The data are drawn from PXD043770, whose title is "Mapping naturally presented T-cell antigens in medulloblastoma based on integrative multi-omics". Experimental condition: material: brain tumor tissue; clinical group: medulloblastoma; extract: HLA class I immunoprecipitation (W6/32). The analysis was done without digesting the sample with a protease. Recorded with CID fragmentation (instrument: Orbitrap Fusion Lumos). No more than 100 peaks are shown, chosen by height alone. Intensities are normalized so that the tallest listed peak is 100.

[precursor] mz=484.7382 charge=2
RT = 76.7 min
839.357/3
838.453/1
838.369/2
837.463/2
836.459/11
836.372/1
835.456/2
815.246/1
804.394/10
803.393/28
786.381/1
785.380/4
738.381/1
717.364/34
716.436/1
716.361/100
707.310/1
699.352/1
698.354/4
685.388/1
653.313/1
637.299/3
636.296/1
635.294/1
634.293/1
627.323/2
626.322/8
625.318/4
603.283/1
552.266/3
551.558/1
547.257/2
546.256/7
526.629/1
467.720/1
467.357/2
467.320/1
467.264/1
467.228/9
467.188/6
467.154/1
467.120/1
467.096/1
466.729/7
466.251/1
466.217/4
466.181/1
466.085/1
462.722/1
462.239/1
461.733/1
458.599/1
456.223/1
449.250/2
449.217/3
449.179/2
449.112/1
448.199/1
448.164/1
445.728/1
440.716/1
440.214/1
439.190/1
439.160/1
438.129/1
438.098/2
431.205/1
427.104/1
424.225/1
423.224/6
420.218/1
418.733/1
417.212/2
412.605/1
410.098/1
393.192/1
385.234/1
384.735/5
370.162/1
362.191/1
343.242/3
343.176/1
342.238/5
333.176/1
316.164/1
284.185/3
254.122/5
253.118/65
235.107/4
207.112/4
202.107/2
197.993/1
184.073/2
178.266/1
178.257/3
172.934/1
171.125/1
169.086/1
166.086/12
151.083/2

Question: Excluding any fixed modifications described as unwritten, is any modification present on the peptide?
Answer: No, none.

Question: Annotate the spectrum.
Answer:
* 166.086 = y1 +F
* 253.118 = y2 +S
* 423.224 = y4 +GI
* 552.266 = y5 +E
* 653.313 = y6 +T
* 316.164 = b3 +APF
* 417.212 = b4 +T
* 546.256 = b5 +E
* 603.283 = b6 +G
* 716.361 = b7 +I
* 803.393 = b8 +S
* 235.107 = y2-H2O
* 698.354 = b7-H2O
* 785.380 = b8-H2O
* 254.122 = y2 iso1
* 424.225 = y4 iso1
* 547.257 = b5 iso1
* 699.352 = b7-H2O iso1
* 717.364 = b7 iso1
* 786.381 = b8-H2O iso1
* 804.394 = b8 iso1

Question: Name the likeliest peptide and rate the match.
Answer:
  APFTEGISF (99%)

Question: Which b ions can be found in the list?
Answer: b3, b4, b5, b6, b7 and b8.

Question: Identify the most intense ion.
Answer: You are looking at b7 at m/z 716.361, which corresponds to the first 7 residues (APFTEGI), charge 1+.